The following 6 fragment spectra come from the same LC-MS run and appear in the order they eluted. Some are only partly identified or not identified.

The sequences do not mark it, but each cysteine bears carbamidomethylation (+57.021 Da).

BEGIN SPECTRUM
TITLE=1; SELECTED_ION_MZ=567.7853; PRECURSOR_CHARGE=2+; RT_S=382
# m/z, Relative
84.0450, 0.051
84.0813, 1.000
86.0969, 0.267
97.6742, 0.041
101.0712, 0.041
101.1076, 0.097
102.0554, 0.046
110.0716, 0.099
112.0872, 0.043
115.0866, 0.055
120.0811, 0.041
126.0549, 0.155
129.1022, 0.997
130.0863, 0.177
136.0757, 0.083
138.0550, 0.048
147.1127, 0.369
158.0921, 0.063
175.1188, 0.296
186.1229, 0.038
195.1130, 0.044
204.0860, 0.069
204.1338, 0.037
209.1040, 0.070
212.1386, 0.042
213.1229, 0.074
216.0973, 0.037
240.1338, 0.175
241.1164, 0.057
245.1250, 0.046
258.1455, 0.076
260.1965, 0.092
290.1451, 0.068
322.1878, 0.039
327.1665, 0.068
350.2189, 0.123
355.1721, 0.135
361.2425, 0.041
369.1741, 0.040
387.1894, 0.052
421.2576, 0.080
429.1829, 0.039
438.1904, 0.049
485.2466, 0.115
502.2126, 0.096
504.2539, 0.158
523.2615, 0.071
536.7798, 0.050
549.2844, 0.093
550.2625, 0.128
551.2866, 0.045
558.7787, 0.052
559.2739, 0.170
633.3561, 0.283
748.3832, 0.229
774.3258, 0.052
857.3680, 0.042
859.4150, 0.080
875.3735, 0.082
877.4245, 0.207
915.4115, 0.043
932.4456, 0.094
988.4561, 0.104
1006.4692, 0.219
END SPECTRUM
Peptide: KEEN[+0.9840]GTNTLK
Probability: 99%
Chemical formula: C46H79N13O20
Bonds covered: 7 of 9
Precursor neutral mass: 1133.556 Da
Peaks accounted for: {"84.0813": "K-NH3 immonium", "129.1022": "y1-H2O", "147.1127": "y1", "633.3561": "y6", "86.0969": "L/I immonium", "748.3832": "y7", "1006.4692": "y9", "877.4245": "y8", "130.0863": "y1-NH3", "240.1338": "b2-H2O", "559.2739": "p-NH3++", "988.4561": "b9", "101.1076": "a1", "502.2126": "b4", "260.1965": "y2", "875.3735": "b8", "859.4150": "y8-H2O", "258.1455": "b2", "241.1164": "b2-NH3", "558.7787": "p-H2O++", "774.3258": "b7", "387.1894": "b3", "84.0450": "E-H2O immonium", "438.1904": "b8++", "102.0554": "E immonium", "857.3680": "b8-H2O", "361.2425": "y3", "369.1741": "b3-H2O", "429.1829": "b8-H2O++"}

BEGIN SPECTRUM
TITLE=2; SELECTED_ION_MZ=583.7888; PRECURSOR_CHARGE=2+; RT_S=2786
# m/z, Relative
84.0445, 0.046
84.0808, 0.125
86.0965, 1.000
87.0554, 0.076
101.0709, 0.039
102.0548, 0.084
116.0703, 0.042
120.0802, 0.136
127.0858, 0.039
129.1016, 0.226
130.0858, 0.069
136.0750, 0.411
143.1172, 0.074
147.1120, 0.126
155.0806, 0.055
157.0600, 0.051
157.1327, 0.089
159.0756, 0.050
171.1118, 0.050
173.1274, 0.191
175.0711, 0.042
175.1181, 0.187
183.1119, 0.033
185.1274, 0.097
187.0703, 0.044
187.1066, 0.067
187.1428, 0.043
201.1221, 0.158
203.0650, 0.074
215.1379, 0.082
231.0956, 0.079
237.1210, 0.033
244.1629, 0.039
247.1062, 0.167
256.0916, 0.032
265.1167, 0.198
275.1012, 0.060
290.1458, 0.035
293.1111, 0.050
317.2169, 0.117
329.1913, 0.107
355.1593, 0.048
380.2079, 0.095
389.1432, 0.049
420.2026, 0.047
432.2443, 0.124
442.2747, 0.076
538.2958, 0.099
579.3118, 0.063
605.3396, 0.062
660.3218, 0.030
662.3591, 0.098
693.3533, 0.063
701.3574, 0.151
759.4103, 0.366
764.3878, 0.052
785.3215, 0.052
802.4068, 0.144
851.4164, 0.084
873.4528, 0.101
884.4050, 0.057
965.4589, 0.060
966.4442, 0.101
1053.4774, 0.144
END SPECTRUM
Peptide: EYNPGYIGPR picked at isotope +1
Probability: 99%
Chemical formula: C53H76N14O16
Bonds covered: 7 of 9
Precursor neutral mass: 1165.563 Da (M+1 peak)
Peaks accounted for: {"86.0965": "L/I immonium", "136.0750": "Y immonium", "759.4103": "y7", "265.1167": "a2", "175.1181": "y1", "329.1913": "y3", "873.4528": "y8", "662.3591": "y6", "380.2079": "y7++", "102.0548": "a1", "87.0554": "N immonium", "442.2747": "y4", "143.1172": "int(IG-CO)", "605.3396": "y5", "275.1012": "b2-H2O", "155.0806": "int(PG)", "293.1111": "b2", "171.1118": "int(IG)", "389.1432": "b3-H2O", "84.0445": "E-H2O immonium", "127.0858": "int(PG-CO)"}

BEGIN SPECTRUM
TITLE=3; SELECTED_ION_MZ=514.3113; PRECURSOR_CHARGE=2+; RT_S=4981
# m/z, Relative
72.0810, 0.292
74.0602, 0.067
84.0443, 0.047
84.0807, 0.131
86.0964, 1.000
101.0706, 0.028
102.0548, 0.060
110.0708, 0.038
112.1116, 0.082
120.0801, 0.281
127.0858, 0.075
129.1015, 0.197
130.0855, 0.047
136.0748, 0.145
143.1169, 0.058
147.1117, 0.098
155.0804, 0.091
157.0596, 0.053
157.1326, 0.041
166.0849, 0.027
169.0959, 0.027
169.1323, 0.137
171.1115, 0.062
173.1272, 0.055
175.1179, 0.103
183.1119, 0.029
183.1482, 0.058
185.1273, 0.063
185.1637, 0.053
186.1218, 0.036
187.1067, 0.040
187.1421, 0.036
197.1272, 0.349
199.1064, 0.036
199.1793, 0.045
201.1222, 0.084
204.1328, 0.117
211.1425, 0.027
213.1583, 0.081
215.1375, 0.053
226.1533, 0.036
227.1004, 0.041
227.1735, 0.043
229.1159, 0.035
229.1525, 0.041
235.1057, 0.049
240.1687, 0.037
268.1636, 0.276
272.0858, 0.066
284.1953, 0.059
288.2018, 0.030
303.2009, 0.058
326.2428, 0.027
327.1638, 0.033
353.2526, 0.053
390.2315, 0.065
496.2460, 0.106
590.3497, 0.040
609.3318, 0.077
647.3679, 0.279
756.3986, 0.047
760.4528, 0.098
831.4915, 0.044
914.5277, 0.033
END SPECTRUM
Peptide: [+26.0157]-LGAIGSLSVGK
Probability: 80%
Precursor neutral mass: 1026.608 Da
Peaks accounted for: {"86.0964": "L/I immonium", "197.1272": "b2", "72.0810": "V immonium", "647.3679": "y7", "268.1636": "b3", "129.1015": "y1-H2O", "169.1323": "a2", "84.0807": "K-NH3 immonium", "204.1328": "y2", "147.1117": "y1", "760.4528": "y8", "201.1222": "int(SL)", "112.1116": "a1", "390.2315": "y4", "185.1273": "int(AI)", "171.1115": "int(IG)", "143.1169": "int(IG-CO)", "303.2009": "y3", "173.1272": "int(SL-CO)", "130.0855": "y1-NH3", "831.4915": "y9", "157.1326": "int(AI-CO)", "187.1067": "y2-NH3", "590.3497": "y6", "240.1687": "a3", "186.1218": "y2-H2O", "183.1119": "int(SL-H2O)"}

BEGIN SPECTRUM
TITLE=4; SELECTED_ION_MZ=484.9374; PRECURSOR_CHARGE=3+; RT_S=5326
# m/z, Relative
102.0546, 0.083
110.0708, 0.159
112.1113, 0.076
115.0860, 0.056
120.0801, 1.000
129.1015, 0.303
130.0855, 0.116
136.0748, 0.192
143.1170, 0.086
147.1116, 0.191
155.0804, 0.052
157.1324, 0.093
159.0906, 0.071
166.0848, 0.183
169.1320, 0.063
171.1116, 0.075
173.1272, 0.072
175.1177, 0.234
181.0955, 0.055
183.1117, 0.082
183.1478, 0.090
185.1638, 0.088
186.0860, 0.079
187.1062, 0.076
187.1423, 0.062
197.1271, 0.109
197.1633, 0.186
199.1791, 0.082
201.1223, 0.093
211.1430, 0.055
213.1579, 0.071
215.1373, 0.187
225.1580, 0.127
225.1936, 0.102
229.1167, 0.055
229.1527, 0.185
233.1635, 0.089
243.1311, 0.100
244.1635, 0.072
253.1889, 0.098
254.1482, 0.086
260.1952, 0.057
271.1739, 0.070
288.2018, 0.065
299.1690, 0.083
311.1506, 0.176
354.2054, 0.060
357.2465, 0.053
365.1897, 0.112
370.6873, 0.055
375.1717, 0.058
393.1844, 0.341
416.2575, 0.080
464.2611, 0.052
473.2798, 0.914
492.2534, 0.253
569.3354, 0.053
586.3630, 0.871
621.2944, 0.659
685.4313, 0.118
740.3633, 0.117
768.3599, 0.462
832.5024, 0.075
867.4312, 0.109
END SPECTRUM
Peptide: [+26.0157]-AGTHVEFVLGQIR
Probability: 85%
Bonds covered: 10 of 12
Precursor neutral mass: 1451.790 Da
Peaks accounted for: {"120.0801": "F immonium", "473.2798": "y4", "586.3630": "y5", "621.2944": "b6", "768.3599": "b7", "393.1844": "b4", "492.2534": "b5", "175.1177": "y1", "311.1506": "b6++", "110.0708": "H immonium", "685.4313": "y6", "740.3633": "a7", "365.1897": "a4", "867.4312": "b8", "201.1223": "int(VE-CO)", "185.1638": "int(VL-CO)", "143.1170": "int(LG-CO)", "102.0546": "E immonium", "299.1690": "int(LGQ)", "416.2575": "y3", "186.0860": "int(GQ)", "171.1116": "int(LG)", "832.5024": "y7", "213.1579": "int(VL)", "271.1739": "y2-NH3", "288.2018": "y2", "375.1717": "b4-H2O", "229.1167": "int(VE)", "569.3354": "y5-NH3", "155.0804": "b2", "464.2611": "a5"}

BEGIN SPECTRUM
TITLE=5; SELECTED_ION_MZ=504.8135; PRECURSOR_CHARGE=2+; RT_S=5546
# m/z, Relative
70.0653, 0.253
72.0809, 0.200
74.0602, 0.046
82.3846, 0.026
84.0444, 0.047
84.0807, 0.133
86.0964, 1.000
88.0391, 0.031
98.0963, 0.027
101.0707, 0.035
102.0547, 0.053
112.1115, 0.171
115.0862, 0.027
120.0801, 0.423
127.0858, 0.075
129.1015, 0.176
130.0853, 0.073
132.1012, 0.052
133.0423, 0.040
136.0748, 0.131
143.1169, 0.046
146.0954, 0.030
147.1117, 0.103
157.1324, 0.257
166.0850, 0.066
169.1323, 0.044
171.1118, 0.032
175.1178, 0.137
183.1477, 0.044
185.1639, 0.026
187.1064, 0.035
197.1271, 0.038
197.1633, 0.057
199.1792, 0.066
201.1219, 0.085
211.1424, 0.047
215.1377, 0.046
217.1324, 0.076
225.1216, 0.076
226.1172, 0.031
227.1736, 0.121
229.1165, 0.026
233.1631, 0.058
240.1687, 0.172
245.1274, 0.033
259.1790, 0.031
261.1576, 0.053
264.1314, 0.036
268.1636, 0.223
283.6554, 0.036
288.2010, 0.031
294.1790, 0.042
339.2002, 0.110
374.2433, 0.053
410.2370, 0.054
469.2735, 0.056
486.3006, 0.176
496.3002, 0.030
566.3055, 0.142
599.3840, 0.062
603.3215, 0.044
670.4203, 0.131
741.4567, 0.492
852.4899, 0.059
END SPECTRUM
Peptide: [+26.0157]-IQAALPTLR
Probability: 90%
Bonds covered: 6 of 8
Precursor neutral mass: 1007.612 Da
Peaks accounted for: {"86.0964": "L/I immonium", "741.4567": "y7", "70.0653": "P immonium", "268.1636": "b2", "486.3006": "y4", "240.1687": "a2", "112.1115": "a1", "175.1178": "y1", "670.4203": "y6", "339.2002": "b3", "599.3840": "y5", "852.4899": "y8-NH3", "469.2735": "y4-NH3", "410.2370": "b4", "211.1424": "int(LP)", "84.0444": "Q-NH3 immonium", "215.1377": "int(TL)", "74.0602": "T immonium", "183.1477": "int(LP-CO)", "197.1271": "int(TL-H2O)", "101.0707": "Q immonium", "288.2010": "y2", "496.3002": "p-NH3++"}

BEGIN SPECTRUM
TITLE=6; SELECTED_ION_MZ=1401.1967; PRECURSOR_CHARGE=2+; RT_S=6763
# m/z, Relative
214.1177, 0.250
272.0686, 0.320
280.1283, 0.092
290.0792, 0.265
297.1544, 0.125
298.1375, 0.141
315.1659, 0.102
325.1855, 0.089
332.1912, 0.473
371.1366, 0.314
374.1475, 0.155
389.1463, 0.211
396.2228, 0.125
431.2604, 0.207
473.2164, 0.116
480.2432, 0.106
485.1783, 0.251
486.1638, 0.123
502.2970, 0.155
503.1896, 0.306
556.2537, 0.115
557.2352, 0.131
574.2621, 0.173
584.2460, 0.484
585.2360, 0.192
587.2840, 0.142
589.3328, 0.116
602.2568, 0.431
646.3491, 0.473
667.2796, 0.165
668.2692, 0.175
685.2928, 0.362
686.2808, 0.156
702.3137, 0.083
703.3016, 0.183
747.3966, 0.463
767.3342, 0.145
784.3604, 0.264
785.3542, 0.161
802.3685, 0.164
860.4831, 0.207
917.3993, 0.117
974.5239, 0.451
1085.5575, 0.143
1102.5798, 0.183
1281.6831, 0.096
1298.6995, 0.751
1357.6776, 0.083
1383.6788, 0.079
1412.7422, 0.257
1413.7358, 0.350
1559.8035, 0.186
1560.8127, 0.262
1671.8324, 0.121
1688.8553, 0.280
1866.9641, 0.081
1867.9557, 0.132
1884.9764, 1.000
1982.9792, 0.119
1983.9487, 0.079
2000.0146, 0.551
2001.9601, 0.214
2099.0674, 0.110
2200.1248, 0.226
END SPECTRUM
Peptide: ECVNVTVDPVQFN[+0.9840]PVQNLTGSAVGQK
Probability: 55%
Other contenders: ECVNVTVDPVQ[+0.9840]FNPVQNLTGSAVGQK 45%
Localization is not certain.
Precursor neutral mass: 2800.379 Da
Peaks accounted for (top candidate): {"1884.9764": "y18", "1298.6995": "y13", "2000.0146": "y19", "584.2460": "b5-H2O", "646.3491": "y7", "332.1912": "y3", "747.3966": "y8", "974.5239": "y10", "602.2568": "b5", "685.2928": "b6-H2O", "1413.7358": "y14", "272.0686": "b2-H2O", "371.1366": "b3-H2O", "503.1896": "b4", "1688.8553": "y16", "290.0792": "b2", "784.3604": "b7-H2O", "485.1783": "b4-H2O", "214.1177": "int(VN)", "2200.1248": "y21", "389.1463": "b3", "860.4831": "y9", "431.2604": "y4", "585.2360": "b5-NH3", "1102.5798": "y11", "703.3016": "b6", "574.2621": "a5", "802.3685": "b7", "785.3542": "b7-NH3", "686.2808": "b6-NH3", "374.1475": "int(CVN)", "502.2970": "y5", "1085.5575": "y11-NH3", "587.2840": "int(PVQFN[+0.9840])", "1867.9557": "y18-NH3", "486.1638": "b4-NH3", "1671.8324": "y16-NH3", "1982.9792": "y19-NH3", "917.3993": "b8", "473.2164": "int(CVNV)", "589.3328": "y6", "2099.0674": "y20", "315.1659": "y3-NH3", "1281.6831": "y13-NH3", "325.1855": "int(PVQ)", "1866.9641": "y18-H2O"}

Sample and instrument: The protease here was trypsin. These are HCD spectra acquired on Q Exactive Plus.